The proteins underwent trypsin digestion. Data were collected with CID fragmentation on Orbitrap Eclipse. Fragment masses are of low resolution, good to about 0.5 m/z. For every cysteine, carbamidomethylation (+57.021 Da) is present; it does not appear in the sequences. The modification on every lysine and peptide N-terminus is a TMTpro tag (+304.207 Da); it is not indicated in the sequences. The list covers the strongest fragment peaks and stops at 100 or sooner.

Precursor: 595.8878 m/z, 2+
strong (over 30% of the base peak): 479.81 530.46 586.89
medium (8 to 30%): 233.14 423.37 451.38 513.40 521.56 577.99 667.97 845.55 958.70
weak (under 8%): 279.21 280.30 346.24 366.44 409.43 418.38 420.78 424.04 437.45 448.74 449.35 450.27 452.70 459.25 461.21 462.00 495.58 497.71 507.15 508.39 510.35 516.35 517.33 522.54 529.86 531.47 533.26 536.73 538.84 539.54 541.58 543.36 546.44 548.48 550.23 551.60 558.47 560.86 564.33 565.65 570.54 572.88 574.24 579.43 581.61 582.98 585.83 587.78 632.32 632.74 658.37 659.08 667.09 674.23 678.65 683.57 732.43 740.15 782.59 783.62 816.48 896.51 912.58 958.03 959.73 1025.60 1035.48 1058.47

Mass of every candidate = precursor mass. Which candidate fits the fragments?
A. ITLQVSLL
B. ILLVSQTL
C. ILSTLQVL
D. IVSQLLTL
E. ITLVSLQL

D fits best.

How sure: confident, 99%
Marked peaks: 233.14 y2, 346.24 y3, 459.25 y4, 586.89 precursor-H2O++, 732.43 b4, 845.55 b5, 958.70 b6, 959.73 b6 iso1